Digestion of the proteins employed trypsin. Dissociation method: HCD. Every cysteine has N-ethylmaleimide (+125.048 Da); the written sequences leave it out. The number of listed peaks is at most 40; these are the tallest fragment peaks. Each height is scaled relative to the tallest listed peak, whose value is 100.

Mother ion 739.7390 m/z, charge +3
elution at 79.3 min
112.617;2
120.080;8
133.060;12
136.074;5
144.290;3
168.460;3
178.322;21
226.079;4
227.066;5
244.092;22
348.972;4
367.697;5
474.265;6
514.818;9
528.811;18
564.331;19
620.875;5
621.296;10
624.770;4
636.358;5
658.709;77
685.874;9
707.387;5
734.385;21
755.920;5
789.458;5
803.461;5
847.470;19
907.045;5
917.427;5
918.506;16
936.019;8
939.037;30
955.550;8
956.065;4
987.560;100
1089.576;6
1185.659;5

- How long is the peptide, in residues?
  20 amino acid residues.

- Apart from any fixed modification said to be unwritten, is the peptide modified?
  Yes, as follows: oxidation on M16.

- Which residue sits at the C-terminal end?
  R, arginine.

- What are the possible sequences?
  DQPPLRPLDGPIAIIM(ox)TPTR (0.99)

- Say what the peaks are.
  226.08 is b2-H2O, 227.07 is b2-NH3, 244.09 is b2, 367.70 is y6++, 474.27 is y4, 621.30 is y5, 658.71 is y18+++, 685.87 is b13++, 707.39 is b6, 734.39 is y6, 755.92 is y14++, 847.47 is y7, 918.51 is y8, 939.04 is y17++, 987.56 is y18++, 1089.58 is b10, 1185.66 is y11